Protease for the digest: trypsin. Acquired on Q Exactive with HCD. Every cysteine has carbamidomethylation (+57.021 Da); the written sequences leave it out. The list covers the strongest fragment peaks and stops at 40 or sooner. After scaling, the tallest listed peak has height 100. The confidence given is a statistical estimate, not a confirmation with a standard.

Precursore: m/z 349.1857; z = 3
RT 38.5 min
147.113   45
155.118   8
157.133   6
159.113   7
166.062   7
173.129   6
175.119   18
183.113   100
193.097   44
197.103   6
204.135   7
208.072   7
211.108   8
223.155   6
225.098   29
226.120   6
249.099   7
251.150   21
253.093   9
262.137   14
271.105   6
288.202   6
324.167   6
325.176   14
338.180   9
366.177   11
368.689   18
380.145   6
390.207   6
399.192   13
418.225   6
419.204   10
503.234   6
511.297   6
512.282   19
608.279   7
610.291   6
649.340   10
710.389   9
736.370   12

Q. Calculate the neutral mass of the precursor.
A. The value is 1044.535 Da, the product of (m/z − 1.00728) and 3.

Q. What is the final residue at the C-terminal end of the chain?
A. Lysine, K.

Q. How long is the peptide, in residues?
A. Peptide length = 9 residues.

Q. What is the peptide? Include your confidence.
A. [Gln->pyro-Glu]-QVVSHLHDK
Posterior probability: 0.99
Lower-ranked matches: nothing close

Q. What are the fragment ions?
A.
m/z 147.113: y1
m/z 183.113: a2
m/z 193.097: b2-H2O
m/z 197.103: int. SH-CO
m/z 211.108: b2
m/z 223.155: int. HL-CO
m/z 225.098: int. SH
m/z 251.150: int. HL
m/z 253.093: int. HD
m/z 262.137: y2
m/z 324.167: int. VSH
m/z 325.176: y5++
m/z 338.180: int. SHL
m/z 366.177: int. LHD
m/z 368.689: y6++
m/z 399.192: y3
m/z 418.225: y7++
m/z 503.234: int. HLHD
m/z 512.282: y4
m/z 649.340: y5
m/z 736.370: y6